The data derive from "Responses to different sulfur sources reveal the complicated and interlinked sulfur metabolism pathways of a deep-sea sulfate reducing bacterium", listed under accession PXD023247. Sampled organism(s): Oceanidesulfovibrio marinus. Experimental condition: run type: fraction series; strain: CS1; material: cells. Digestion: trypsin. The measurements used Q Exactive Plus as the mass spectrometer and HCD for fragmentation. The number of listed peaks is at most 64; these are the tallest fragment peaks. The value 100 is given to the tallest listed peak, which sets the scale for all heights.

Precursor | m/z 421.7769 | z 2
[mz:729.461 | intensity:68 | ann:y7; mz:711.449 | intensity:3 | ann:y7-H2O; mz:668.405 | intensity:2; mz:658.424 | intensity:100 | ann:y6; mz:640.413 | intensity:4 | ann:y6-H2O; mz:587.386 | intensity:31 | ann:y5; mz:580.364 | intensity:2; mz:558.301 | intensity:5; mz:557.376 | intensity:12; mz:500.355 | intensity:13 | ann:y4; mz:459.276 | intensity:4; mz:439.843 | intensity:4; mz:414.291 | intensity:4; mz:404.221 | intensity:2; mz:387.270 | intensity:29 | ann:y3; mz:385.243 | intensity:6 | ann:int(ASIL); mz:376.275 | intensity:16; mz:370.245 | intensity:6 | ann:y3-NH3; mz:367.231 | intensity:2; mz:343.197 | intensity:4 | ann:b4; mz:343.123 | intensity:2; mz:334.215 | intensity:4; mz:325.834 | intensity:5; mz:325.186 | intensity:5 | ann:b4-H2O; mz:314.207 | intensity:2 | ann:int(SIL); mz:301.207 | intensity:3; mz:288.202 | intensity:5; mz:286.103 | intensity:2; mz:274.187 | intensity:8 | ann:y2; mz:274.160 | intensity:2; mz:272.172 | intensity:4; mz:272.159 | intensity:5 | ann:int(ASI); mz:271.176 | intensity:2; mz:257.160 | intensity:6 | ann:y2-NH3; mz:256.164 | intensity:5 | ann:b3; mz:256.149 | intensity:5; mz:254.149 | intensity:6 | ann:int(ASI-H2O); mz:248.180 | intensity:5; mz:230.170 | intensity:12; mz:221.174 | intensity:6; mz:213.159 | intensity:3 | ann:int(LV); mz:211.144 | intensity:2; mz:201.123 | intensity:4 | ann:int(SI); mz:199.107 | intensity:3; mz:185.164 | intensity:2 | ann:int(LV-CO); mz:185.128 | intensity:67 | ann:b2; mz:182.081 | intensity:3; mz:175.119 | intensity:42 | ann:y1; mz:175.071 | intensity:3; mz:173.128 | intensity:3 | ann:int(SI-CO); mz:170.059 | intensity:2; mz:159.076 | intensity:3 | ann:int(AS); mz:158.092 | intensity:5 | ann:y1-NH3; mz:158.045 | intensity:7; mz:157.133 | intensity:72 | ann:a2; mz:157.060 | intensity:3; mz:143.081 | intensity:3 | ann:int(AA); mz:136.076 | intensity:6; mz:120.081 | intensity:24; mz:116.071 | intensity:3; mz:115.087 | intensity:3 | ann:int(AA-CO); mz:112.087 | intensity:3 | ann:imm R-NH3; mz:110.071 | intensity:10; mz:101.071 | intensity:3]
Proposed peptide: IAASILVR
Match confidence: very high
Not ruled out: nothing close
Theoretical neutral mass: 841.5385 Da; Backbone bonds with an ion: 7 of 7; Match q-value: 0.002; Stretches of unproven order: none